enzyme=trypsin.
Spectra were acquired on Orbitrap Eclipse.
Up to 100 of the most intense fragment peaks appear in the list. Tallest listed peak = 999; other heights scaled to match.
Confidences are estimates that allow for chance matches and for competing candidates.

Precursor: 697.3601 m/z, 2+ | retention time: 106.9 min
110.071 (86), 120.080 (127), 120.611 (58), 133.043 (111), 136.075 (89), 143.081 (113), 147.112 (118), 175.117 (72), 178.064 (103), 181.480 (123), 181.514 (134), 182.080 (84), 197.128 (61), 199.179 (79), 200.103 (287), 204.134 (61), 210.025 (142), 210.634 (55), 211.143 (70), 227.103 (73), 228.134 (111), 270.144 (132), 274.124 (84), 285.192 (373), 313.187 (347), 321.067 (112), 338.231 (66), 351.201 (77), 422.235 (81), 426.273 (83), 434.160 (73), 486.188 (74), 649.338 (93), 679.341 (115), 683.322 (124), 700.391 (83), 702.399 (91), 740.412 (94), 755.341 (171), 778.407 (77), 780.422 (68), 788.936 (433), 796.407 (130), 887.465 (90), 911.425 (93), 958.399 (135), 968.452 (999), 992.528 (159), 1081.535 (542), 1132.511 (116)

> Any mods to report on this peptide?
Yes. Mods: carbamidomethylation on C9.

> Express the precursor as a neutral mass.
It comes to 1392.706 Da, via (m/z − 1.00728) × 2.

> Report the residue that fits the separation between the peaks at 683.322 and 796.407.
Taking the difference yields 113.085, in agreement with leucine or isoleucine (L/I), residue mass 113.084.

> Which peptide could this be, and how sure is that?
AAGLIGDLC(+57.02)TAFGK
Chance of being right: 0.99
Lower-ranked matches: none

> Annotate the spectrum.
968.452 y9, 1081.535 y10, 285.192 a4, 313.187 b4, 200.103 b3, 796.407 y7, 120.080 Imm-F, 683.322 y6, 147.112 y1, 143.081 b2, 133.043 Imm-C(cam), 911.425 y8, 274.124 internal-LC(+57.02), 426.273 b5, 422.235 y4, 351.201 y3, 204.134 y2

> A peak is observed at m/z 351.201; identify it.
What appears at m/z 351.201 is y3, namely the last 3 residues (FGK), charge 1+.